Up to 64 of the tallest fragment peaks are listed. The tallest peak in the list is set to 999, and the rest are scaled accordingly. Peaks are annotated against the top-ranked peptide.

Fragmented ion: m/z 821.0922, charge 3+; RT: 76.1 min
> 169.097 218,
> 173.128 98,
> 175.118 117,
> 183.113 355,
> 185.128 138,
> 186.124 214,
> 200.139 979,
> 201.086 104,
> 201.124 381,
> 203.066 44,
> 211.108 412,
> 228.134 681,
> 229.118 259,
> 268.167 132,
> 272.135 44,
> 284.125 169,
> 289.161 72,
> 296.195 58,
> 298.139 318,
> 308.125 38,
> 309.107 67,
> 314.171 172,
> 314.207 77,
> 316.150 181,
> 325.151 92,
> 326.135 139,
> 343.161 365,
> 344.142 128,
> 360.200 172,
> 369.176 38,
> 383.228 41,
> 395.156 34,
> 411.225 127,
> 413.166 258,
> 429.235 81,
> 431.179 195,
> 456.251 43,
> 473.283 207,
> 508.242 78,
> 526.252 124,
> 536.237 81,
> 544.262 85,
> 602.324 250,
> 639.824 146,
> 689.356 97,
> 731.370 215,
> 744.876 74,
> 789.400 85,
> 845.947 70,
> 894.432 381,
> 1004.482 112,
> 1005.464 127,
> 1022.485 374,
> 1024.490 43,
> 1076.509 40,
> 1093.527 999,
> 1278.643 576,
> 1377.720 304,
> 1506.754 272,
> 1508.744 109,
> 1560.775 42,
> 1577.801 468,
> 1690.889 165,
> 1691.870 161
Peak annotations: 173.128 [int(SI-CO)] | 175.118 [y(1)] | 183.113 [int(SI-H2O)] | 185.128 [int(IA)] | 200.139 [a(2)] | 201.086 [int(AE)] | 201.124 [int(SI)] | 203.066 [int(DS)] | 211.108 [b(2)-NH3] | 228.134 [b(2)] | 229.118 [int(LD)] | 272.135 [y(2)-NH3] | 289.161 [y(2)] | 296.195 [int(SII-H2O)] | 298.139 [int(LDS-H2O)] | 314.171 [int(IAE)] | 314.207 [int(SII)] | 316.150 [int(LDS)] | 325.151 [b(3)-H2O] | 326.135 [b(3)-NH3] | 343.161 [b(3)] | 360.200 [y(3)] | 429.235 [int(LDSI)] | 431.179 [int(DLDS)] | 456.251 [b(4)] | 473.283 [y(4)] | 602.324 [y(5)] | 639.824 [y(10)++] | 689.356 [y(11)++] | 731.370 [y(6)] | 744.876 [y(12)-H2O++] | 789.400 [y(13)++] | 845.947 [y(14)++] | 894.432 [y(7)] | 1004.482 [y(8)-H2O] | 1005.464 [y(8)-NH3] | 1022.485 [y(8)] | 1076.509 [y(9)-NH3] | 1093.527 [y(9)] | 1278.643 [y(10)] | 1377.720 [y(11)] | 1506.754 [y(12)] | 1560.775 [y(13)-NH3] | 1577.801 [y(13)] | 1690.889 [y(14)]
Match: NLDLDSIIAEVK[Carbamidomethyl]AQYEEIANR (fairly high)
Share of listed intensity explained: 83%
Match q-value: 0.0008
From protein: Keratin, type II cytoskeletal 5 (KRT5, P13647)
Organism: Homo sapiens
Stretches of unproven order: N1-L2, D5-I7

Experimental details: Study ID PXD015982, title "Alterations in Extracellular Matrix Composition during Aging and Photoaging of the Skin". Sample species: Homo sapiens. The sample: material: skin, forearm (sun-exposed). Proteolytic enzyme: trypsin. Data were collected on LTQ Orbitrap Velos.